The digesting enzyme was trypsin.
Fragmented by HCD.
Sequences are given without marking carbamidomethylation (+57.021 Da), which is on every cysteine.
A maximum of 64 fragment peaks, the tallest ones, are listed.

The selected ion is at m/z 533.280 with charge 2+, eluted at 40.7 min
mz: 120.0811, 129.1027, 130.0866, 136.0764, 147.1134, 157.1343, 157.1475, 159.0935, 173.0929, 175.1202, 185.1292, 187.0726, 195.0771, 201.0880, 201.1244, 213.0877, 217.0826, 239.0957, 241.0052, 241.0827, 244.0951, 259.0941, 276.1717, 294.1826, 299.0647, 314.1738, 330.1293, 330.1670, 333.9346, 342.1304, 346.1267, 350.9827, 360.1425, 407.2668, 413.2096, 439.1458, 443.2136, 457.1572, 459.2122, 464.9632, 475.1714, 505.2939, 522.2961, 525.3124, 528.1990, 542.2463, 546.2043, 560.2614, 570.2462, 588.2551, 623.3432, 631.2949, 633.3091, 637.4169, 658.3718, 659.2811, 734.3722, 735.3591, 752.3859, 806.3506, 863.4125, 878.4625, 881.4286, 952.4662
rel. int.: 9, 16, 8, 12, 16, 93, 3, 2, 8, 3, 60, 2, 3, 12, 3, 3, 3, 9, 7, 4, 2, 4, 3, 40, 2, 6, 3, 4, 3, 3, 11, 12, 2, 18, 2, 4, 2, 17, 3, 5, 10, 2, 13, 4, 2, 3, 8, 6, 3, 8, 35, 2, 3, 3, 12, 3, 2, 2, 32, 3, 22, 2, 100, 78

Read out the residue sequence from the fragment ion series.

The neutral mass is 1064.545 Da for the 2+ precursor at m/z 533.280.

From the C-terminus, the y series, with water plus one proton (19.018) as its origin:
y1 147.1134: +128.0956 = K
y2 294.1826: +147.0692 = F
y3 407.2668: +113.0842 = L/I
y4 522.2961: +115.0293 = D
y5 623.3432: +101.0471 = T
y6 752.3859: +129.0427 = E
y7 881.4286: +129.0427 = a gap consistent with E
y8 952.4662: +71.0376 = A
From the last y ion to the intact peptide (MH+): 113.09 = L/I

b series | from N-terminus | start H+ (1.007):
b2 185.1292: +184.1219 = a gap (could be A + L/I, in either order)
b3 314.1738: +129.0446 = a gap consistent with E
b4 443.2136: +129.0398 = E

Combined: LA<gap 129.0446>ETDLFK. These steps give only the mass of each gap. L is written for L/I.

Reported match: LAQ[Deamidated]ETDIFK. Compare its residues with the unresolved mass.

129.0446 Da is Q[Deamidated], whose residues add up to 129.043.
Whole peptide: calculated 1064.539 Da, measured 1064.545.

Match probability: 99%
Annotated peaks: imm F (120.0811) | y1-H2O (129.1027) | y1-NH3 (130.0866) | y1 (147.1134) | a2 (157.1343) | int(AQ[Deamidated]-CO) (173.0929) | b2 (185.1292) | int(AQ[Deamidated]) (201.0880) | int(TD) (217.0826) | int(Q[Deamidated]E-H2O) (241.0827) | int(Q[Deamidated]E) (259.0941) | y2-H2O (276.1717) | y2 (294.1826) | b3 (314.1738) | int(AQ[Deamidated]E) (330.1293) | int(TDI) (330.1670) | int(Q[Deamidated]ET-H2O) (342.1304) | int(ETD) (346.1267) | int(Q[Deamidated]ET) (360.1425) | y3 (407.2668) | b4 (443.2136) | int(ETDI) (459.2122) | int(Q[Deamidated]ETD) (475.1714) | y4 (522.2961) | y5 (623.3432) | y6-H2O (734.3722) | y6-NH3 (735.3591) | y6 (752.3859) | y7-H2O (863.4125) | y7 (881.4286) | y8 (952.4662)